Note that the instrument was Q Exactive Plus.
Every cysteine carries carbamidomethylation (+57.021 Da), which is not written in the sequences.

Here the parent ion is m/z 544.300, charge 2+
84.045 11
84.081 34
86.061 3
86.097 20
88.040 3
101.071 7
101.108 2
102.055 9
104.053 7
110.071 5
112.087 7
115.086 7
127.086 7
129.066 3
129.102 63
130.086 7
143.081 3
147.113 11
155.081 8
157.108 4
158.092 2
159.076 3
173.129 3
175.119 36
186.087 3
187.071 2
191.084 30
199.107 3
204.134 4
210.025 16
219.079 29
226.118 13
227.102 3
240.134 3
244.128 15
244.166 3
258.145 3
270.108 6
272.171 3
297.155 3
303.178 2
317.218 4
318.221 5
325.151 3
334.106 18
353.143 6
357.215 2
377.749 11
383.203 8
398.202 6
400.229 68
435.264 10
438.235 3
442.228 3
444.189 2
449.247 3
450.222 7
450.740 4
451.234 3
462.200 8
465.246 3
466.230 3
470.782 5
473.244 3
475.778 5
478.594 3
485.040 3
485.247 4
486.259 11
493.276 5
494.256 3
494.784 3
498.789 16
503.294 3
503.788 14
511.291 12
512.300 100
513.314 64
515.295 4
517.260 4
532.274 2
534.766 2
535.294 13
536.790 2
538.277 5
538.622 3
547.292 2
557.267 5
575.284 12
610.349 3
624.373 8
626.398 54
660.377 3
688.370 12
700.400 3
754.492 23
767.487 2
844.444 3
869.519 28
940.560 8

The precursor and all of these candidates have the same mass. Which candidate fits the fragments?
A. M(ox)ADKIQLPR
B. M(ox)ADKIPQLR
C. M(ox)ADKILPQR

C; M(ox)ADKILPQR. b and y ions matched: 14 for A, 13 for B and 16 for C.

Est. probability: 99%
Peak labels:
- imm Q-NH3, 84.045
- imm K-NH3, 84.081
- imm L/I, 86.097
- imm D, 88.040
- imm Q, 101.071
- imm K, 101.108
- imm M, 104.053
- imm R-NH3, 112.087
- b(2)-CH4SO, 155.081
- y(1)-H2O, 157.108
- y(1)-NH3, 158.092
- int AD-CO, 159.076
- y(1), 175.119
- int AD, 187.071
- a(2), 191.084
- b(2), 219.079
- int PQ, 226.118
- int DK, 244.128
- b(3)-CH4SO, 270.108
- y(2), 303.178
- b(3), 334.106
- int DKI, 357.215
- y(6)^2+, 377.749
- y(3)-NH3, 383.203
- b(4)-CH4SO, 398.202
- y(3), 400.229
- y(7)^2+, 435.264
- b(4)-H2O, 444.189
- b(4), 462.200
- y(8)^2+, 470.782
- b(5)-CH4SO, 511.291
- prec-CH4SO^2+, 512.300
- y(4), 513.314
- prec-H2O^2+, 535.294
- a(5), 547.292
- b(5), 575.284
- b(6)-CH4SO, 624.373
- y(5), 626.398
- a(6), 660.377
- b(6), 688.370
- y(6), 754.492
- y(7), 869.519
- y(8), 940.560